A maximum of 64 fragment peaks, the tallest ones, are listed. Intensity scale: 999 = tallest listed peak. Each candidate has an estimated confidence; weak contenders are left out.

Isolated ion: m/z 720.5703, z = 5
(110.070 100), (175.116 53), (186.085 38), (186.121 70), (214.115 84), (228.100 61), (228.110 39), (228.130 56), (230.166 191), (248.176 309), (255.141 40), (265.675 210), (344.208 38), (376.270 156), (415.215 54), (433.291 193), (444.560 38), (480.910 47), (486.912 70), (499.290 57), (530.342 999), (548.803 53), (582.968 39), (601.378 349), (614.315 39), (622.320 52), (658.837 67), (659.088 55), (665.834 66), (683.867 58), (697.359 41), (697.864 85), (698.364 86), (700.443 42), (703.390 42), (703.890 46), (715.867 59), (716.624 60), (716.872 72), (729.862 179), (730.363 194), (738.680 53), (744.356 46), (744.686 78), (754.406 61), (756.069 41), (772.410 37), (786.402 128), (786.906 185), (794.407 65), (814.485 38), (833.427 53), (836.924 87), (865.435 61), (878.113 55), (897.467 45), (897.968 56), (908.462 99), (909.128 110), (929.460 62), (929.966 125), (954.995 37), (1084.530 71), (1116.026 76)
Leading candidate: (tmt)-NHK(tmt)EEM(ox)SQLTGQNSGDVNVEINVAPGK(tmt)
Reliability: near certain
Modified residues: a TMT 6/10/11-plex tag on the N-terminus, a TMT 6/10/11-plex tag on K3, oxidation on M6 and a TMT 6/10/11-plex tag on K27; Formula: C143[13C]12H255N40[15N]3O52S; Mass error: -14.3 ppm; Backbone bonds with an ion: 16 of 26; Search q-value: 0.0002; Source protein: Keratin, type I cytoskeletal 9 (KRT9, P35527); Location: 291-317; Protein's organism: Homo sapiens; Measured neutral mass: 3597.815 Da; Order not fixed by the main ion series: H2-E5, N13-D16, V17-I21
What each peak is: {"110.070": "Imm-H", "186.085": "int(GQ)", "186.121": "int(VN-CO)", "214.115": "int(VN)", "228.130": "int(IN)", "230.166": "intact tag", "265.675": "y3^2+", "344.208": "b1", "376.270": "y1", "415.215": "b6^3+", "433.291": "y2", "486.912": "b8^3+", "530.342": "y3", "548.803": "b5^2+", "601.378": "y4", "622.320": "b6^2+", "665.834": "b7^2+", "700.443": "y5", "729.862": "b8^2+", "730.363": "b8^2+ iso1", "744.356": "b16^3+", "744.686": "b16^3+ iso1", "786.402": "b9^2+", "786.906": "b9^2+ iso1", "814.485": "y6", "836.924": "b10^2+", "865.435": "b11^2+", "929.460": "b12^2+", "929.966": "b12^2+ iso1", "954.995": "y17-H2O^2+", "1116.026": "b16^2+"}

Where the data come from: Sample: Mus musculus. The digesting enzyme was trypsin. For these measurements the instrument was Orbitrap Exploris 240 and fragmentation was done by HCD.